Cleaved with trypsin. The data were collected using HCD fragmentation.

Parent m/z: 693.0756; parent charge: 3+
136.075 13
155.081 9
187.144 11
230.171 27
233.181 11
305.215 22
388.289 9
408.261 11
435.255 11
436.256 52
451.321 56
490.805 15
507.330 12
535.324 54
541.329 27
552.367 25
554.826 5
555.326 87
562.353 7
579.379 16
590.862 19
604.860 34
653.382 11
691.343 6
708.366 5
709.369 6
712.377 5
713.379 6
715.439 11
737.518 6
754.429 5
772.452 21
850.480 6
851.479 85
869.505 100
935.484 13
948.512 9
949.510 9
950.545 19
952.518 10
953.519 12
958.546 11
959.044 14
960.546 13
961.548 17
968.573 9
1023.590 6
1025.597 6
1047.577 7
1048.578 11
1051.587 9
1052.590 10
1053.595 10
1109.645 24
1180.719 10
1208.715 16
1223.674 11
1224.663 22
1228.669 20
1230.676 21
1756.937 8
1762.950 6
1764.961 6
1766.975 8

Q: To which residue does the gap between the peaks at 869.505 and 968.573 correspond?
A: Peak-to-peak difference 99.068; matches valine (V), residue mass 99.068.

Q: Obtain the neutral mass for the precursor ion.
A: By the relation M = (m/z − 1.00728) × 3, M is 2076.205 Da.

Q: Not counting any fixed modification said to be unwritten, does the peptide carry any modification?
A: Yes. On the peptide: a TMTpro tag on the N-terminus, a TMTpro tag on K1 and a TMTpro tag on K10.

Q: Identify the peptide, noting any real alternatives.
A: (+304.21)-K(+304.21)NEEVPGYTK(+304.21) - confident

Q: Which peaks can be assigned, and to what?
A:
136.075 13 immonium Y
155.081 9 PG internal
187.144 11 n/a
230.171 27 n/a
233.181 11 n/a
305.215 22 cleaved tag
388.289 9 n/a
408.261 11 n/a
435.255 11 y5++
436.256 52 n/a
451.321 56 y1+
490.805 15 b3++
507.330 12 n/a
535.324 54 n/a
541.329 27 n/a
552.367 25 y2+
554.826 5 n/a
555.326 87 b4++
562.353 7 n/a
579.379 16 n/a
590.862 19 n/a
604.860 34 b5++
653.382 11 b6++
691.343 6 n/a
708.366 5 n/a
709.369 6 n/a
712.377 5 n/a
713.379 6 n/a
715.439 11 n/a
737.518 6 b1+
754.429 5 n/a
772.452 21 y4+
850.480 6 n/a
851.479 85 n/a
869.505 100 y5+
935.484 13 n/a
948.512 9 n/a
949.510 9 n/a
950.545 19 n/a
952.518 10 n/a
953.519 12 n/a
958.546 11 n/a
959.044 14 n/a
960.546 13 n/a
961.548 17 n/a
968.573 9 y6+
1023.590 6 n/a
1025.597 6 n/a
1047.577 7 n/a
1048.578 11 n/a
1051.587 9 n/a
1052.590 10 n/a
1053.595 10 n/a
1109.645 24 b4+
1180.719 10 a5+
1208.715 16 b5+
1223.674 11 n/a
1224.663 22 n/a
1228.669 20 n/a
1230.676 21 n/a
1756.937 8 n/a
1762.950 6 n/a
1764.961 6 n/a
1766.975 8 n/a
Another precursor seems to contribute: (+304.21)-MVPTSDK(+304.21)/2 at m/z 693.40, with b2+ 535.32, y4+ 754.43, y5+ 851.48, b6+ 935.48, y6+ 950.55